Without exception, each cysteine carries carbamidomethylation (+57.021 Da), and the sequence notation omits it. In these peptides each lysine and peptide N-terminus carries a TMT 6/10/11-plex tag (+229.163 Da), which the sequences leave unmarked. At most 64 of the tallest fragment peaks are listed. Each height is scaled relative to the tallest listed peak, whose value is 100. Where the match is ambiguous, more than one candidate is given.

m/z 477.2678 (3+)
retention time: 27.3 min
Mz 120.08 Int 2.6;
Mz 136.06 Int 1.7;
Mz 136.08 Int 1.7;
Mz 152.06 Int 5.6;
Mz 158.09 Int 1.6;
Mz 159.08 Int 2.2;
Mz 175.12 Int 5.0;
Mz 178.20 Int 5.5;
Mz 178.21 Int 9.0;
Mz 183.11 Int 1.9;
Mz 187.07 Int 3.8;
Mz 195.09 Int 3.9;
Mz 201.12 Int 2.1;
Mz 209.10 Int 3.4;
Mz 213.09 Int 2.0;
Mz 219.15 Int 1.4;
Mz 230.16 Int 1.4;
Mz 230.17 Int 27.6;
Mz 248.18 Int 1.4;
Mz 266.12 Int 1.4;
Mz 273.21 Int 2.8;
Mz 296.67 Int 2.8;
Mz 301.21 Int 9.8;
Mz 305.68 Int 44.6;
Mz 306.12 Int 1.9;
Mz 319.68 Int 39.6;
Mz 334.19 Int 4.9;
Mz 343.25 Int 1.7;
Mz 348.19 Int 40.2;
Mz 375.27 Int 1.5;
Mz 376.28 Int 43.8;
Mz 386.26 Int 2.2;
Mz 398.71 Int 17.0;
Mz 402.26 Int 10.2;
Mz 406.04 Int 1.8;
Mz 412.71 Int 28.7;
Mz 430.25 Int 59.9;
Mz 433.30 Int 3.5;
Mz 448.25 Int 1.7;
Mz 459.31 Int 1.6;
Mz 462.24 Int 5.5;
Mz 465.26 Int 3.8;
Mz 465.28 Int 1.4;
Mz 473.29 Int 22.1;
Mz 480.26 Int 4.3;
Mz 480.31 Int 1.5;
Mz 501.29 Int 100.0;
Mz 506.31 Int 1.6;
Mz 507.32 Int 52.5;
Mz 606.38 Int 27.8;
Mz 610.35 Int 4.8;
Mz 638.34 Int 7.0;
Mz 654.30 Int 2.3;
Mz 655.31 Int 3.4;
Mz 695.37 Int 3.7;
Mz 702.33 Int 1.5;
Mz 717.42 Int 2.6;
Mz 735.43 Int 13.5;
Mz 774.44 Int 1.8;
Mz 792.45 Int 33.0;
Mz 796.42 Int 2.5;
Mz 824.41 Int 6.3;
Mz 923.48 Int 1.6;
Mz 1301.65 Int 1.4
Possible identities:
#1 AEAHGEVMK [very high, 99%]
Modified residues: only the fixed ones
Calculated monoisotopic mass: 1428.7801 Da
Precursor mass error: +1.0 ppm
Explained intensity: 80%
Backbone bonds with an ion: 8 of 8
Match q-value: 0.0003
Precursor neutral mass: 1428.782 Da
Order not shown by the fragments: none
Assigned peaks: {"376.28": "y1", "507.32": "y2", "606.38": "y3", "735.43": "y4", "792.45": "y5", "465.26": "y6^2+", "301.21": "b1", "430.25": "b2", "501.29": "b3", "638.34": "b4", "319.68": "b4^2+", "695.37": "b5", "348.19": "b5^2+", "824.41": "b6", "412.71": "b6^2+", "923.48": "b7", "462.24": "b7^2+", "717.42": "y4-H2O", "774.44": "y5-H2O", "273.21": "a1", "402.26": "a2", "473.29": "a3", "610.35": "a4", "796.42": "a6", "159.08": "internal GE-CO", "187.07": "internal GE", "195.09": "internal HG", "209.10": "internal AH", "266.12": "internal AHG", "230.17": "tag ion"}

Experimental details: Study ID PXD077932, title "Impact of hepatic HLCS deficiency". The sample was prepared from Mus musculus. Liver lysed in 8 M urea/TEAB, digested with LysC and trypsin, TMT 10-plex labelled, basic pH reverse-phase fractionation into 24 fractions, each run 2 h on Easy nLC 1200 with Orbitrap Fusion Lumos, HCD MS2. enzyme=trypsin. Data were collected with HCD fragmentation on Orbitrap Fusion Lumos.